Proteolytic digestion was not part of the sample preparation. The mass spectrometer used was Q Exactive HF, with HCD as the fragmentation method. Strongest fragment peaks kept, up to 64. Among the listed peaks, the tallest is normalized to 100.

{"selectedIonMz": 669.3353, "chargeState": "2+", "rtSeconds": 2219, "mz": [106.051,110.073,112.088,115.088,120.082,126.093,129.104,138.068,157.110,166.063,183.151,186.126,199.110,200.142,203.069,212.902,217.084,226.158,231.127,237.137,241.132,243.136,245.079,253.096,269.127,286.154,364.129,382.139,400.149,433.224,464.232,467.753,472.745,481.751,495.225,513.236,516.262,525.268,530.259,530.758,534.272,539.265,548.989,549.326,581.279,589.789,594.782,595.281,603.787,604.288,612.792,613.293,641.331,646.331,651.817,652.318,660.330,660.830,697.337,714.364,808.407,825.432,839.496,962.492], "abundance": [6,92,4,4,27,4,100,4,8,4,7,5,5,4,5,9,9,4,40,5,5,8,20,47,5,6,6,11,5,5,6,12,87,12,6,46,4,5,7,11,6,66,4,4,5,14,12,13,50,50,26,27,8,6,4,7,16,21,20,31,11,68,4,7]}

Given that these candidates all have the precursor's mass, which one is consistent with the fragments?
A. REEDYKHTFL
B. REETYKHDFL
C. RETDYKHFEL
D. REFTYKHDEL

D, sequence REFTYKHDEL. The number of matched b and y ions is 4 for A, 4 for B, 3 for C and 11 for D.

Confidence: very high
Peaks accounted for:
- 110.073: imm H
- 472.745: b7-H2O^2+
- 825.432: b6
- 539.265: b8^2+
- 604.288: b9^2+ M+1
- 603.787: b9^2+
- 253.096: internal-HD
- 513.236: y4
- 120.082: imm F
- 660.830: prec-H2O^2+ M+1
- 245.079: internal-DE
- 697.337: b5
- 660.330: prec-H2O^2+
- 595.281: b9-H2O^2+ M+1
- 594.782: b9-H2O^2+
- 481.751: b7^2+
- 808.407: b6-NH3
- 382.139: internal-HDE
- 217.084: internal-DE-CO
- 243.136: y2-H2O
- 641.331: y5
- 530.259: b8-H2O^2+
- 962.492: b7
- 534.272: b4
- 495.225: y4-H2O
- 364.129: internal-HDE-H2O
- 286.154: b2
- 433.224: b3
- 269.127: b2-NH3
- 112.088: imm R-NH3
- 516.262: b4-H2O